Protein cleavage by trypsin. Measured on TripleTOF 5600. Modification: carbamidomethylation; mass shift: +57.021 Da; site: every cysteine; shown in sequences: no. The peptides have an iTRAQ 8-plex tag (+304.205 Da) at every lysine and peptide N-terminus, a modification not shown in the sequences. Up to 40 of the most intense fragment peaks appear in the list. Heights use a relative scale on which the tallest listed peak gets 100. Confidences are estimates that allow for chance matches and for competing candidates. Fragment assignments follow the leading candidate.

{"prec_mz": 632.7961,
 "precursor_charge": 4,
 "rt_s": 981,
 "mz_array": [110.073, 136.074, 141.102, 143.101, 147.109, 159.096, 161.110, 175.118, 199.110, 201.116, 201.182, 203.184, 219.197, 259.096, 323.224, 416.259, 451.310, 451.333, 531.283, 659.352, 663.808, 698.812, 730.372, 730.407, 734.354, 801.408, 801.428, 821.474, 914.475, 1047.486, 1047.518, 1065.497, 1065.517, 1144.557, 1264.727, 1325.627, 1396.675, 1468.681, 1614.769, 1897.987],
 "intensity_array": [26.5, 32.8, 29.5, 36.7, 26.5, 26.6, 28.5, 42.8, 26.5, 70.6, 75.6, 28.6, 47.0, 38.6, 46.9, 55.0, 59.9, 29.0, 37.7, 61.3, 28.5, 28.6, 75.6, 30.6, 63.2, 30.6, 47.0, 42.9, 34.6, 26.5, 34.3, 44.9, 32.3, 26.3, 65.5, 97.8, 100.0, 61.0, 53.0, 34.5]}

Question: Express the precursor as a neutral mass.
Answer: 2527.155 Da, i.e. (m/z − 1.00728) × 4.

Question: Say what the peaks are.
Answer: 175.12 -> y1 +R, 416.26 -> y4 +VAA, 531.28 -> y5 +D, 659.35 -> y6 +Q, 730.37 -> y7 +A, 801.43 -> y8 +A, 1065.52 -> b7, 1325.63 -> b9 +PY, 1396.68 -> b10 +A, 734.35 -> b11^2 +A, 1614.77 -> b12 +M[+15.9949], 1047.49 -> b7-18, 1144.56 -> b8-18, 136.07 -> immonium Y

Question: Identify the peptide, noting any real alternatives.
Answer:
- ADRDESSPYAAM[+15.9949]LAAQDVAAR, probability 99%